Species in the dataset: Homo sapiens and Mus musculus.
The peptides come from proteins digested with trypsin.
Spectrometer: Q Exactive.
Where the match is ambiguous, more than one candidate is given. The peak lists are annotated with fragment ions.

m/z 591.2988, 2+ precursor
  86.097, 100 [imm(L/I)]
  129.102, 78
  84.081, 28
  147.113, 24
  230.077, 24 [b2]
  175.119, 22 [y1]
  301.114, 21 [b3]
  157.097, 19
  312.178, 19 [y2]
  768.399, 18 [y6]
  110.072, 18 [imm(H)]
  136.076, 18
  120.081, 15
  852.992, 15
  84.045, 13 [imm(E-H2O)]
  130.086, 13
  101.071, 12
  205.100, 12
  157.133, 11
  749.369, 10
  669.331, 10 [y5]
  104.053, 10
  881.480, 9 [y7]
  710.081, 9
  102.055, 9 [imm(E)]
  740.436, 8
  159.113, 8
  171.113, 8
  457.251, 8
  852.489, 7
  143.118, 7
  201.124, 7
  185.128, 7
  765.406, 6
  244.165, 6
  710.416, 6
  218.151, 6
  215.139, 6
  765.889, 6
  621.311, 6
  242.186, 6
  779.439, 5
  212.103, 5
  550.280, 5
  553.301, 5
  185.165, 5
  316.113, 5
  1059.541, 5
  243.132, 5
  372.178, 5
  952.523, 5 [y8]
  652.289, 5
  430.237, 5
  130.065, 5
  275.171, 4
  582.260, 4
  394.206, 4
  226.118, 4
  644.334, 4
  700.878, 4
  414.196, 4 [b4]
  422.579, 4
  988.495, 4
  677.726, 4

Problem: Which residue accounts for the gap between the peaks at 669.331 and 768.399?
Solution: A gap of 99.068 fits valine (V), residue mass 99.068.

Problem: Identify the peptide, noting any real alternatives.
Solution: DNALVELDHR
Certainty: near certain

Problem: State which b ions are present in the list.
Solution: b2, b3 and b4.